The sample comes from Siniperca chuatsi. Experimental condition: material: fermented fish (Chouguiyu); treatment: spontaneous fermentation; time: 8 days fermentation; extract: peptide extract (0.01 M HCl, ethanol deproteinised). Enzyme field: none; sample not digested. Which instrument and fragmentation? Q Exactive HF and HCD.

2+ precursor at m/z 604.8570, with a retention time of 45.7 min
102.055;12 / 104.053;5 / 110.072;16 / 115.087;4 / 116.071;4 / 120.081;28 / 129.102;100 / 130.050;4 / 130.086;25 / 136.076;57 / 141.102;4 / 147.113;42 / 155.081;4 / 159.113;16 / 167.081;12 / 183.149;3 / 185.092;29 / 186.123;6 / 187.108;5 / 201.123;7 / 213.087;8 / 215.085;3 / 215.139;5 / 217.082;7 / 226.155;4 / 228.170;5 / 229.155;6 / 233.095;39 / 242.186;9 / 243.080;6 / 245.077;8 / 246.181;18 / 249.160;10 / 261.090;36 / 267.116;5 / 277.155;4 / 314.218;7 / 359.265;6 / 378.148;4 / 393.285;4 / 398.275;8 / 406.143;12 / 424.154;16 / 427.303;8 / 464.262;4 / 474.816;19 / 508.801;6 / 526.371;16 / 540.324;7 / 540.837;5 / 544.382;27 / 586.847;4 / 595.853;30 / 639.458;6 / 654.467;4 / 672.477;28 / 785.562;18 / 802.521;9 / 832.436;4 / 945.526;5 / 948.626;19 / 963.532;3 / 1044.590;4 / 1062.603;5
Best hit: EMYLKGKLVK
Confidence: confident
Close rivals: nothing close
Modifications: none | Elemental formula: C56H97N13O14S | Monoisotopic mass: 1207.6999 Da | Mass error: -0.3 ppm | Bonds covered: 7 of 9 | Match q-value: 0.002 | Order taken from the database: E1-M2, G6-K7
Ions assigned: 102.055 a1, 104.053 immonium M, 129.102 y1-H2O, 130.086 y1-NH3, 136.076 immonium Y, 147.113 y1, 186.123 int(KG), 228.170 y2-H2O, 229.155 y2-NH3, 233.095 a2, 242.186 int(LK), 243.080 b2-H2O, 246.181 y2, 249.160 int(YL-CO), 261.090 b2, 277.155 int(YL), 314.218 int(KGK), 359.265 y3, 393.285 y7 2+, 398.275 int(GKLV), 406.143 b3-H2O, 424.154 b3, 427.303 int(LKGK), 474.816 y8 2+, 544.382 y5, 595.853 precursor-H2O 2+, 672.477 y6, 785.562 y7, 832.436 b7-H2O, 945.526 b8-H2O, 948.626 y8, 963.532 b8, 1044.590 b9-H2O, 1062.603 b9